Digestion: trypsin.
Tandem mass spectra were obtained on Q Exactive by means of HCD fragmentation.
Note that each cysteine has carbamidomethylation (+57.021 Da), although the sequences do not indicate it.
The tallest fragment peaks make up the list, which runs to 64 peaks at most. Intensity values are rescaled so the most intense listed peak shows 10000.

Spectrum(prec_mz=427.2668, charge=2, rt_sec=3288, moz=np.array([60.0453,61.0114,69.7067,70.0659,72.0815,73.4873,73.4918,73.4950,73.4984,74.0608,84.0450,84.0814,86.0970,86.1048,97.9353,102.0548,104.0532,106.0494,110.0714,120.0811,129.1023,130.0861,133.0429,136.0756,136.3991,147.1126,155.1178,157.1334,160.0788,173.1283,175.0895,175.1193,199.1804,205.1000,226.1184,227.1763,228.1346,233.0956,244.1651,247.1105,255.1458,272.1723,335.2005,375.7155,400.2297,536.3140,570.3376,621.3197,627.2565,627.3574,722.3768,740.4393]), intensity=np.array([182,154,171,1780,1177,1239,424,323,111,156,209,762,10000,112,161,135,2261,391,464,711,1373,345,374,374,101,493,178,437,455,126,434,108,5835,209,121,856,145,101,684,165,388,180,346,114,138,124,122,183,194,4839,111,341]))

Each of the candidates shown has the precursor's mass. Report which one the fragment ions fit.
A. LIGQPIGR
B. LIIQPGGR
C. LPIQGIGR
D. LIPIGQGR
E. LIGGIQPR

E, that is, LIGGIQPR. Ion matches (b and y): 5 for A, 4 for B, 2 for C, 4 for D and 7 for E.

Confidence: confident, 99%
Fragment assignments: 175.1193 y1 +R, 272.1723 y2 +P, 400.2297 y3 +Q, 570.3376 y5 +GI, 627.3574 y6 +G, 740.4393 y7 +I, 227.1763 b2 +LI, 255.1458 y2-NH3, 199.1804 a2, 226.1184 int(QP), 228.1346 int(IGG), 70.0659 immonium P, 84.0450 immonium Q-NH3, 86.0970 immonium L/I